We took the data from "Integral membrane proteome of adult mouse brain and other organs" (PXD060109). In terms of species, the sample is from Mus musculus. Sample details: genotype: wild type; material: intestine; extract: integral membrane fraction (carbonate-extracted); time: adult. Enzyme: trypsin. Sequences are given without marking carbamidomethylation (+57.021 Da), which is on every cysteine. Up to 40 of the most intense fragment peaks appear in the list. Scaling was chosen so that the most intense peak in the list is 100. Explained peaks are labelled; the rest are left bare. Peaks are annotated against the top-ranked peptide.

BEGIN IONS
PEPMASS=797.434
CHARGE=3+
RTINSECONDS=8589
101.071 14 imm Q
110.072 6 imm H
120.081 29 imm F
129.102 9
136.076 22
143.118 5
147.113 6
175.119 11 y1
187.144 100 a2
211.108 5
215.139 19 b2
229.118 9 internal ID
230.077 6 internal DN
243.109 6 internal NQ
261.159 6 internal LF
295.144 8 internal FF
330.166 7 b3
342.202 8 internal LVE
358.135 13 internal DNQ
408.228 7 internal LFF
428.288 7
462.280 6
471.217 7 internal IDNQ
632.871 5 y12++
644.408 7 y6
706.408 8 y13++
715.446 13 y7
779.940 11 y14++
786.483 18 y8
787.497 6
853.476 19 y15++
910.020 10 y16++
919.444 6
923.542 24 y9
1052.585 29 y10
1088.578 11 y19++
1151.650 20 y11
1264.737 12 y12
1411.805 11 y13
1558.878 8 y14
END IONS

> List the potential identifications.
TIDNQLFFFLVEHAASGIVLR [99%]

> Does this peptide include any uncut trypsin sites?
None present.

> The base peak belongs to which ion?
m/z 187.144 represents a2, namely the first 2 residues (TI), charge 1+, minus CO.

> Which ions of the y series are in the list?
y1, y6, y7, y8, y9, y10, y11, y12, y13, y14, y15, y16 and y19.